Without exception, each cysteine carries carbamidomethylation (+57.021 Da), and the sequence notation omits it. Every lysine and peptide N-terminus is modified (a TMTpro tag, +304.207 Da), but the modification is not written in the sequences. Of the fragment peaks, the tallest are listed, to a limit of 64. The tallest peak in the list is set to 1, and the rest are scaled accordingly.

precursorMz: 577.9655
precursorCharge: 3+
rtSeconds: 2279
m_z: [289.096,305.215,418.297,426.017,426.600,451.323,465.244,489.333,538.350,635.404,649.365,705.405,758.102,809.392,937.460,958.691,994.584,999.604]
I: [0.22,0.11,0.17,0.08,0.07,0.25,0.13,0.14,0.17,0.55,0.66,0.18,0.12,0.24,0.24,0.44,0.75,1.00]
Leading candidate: CIACQCPSK
P(correct): 0.99
Mods: only the fixed ones
Molecular formula: C59[13C]14H124N16[15N]4O21S3
Precursor error: -0.9 ppm
Explained intensity: 47%
Bonds covered: 7 of 8
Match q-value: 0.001
Source protein: E3 SUMO-protein ligase RanBP2 (RANBP2, P49792)
Species: Homo sapiens
Residues the ladder does not order: I2-A3
Annotated peaks: 289.096 = internal CQ, 305.215 = intact tag, 451.323 = y1, 465.244 = b1, 538.350 = y2, 635.404 = y3, 649.365 = b3, 809.392 = b4, 937.460 = b5

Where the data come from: The origin of the sample is Homo sapiens. Conditions of this sample: run type: fraction series; extract: whole proteome (no phospho-enrichment); tmt channels: vehicle (DMSO) or ALK inhibitor (AL1), monoculture or coculture with fibroblasts, 4 replicates each; fraction: 17. The protease used was trypsin. Run on Q Exactive.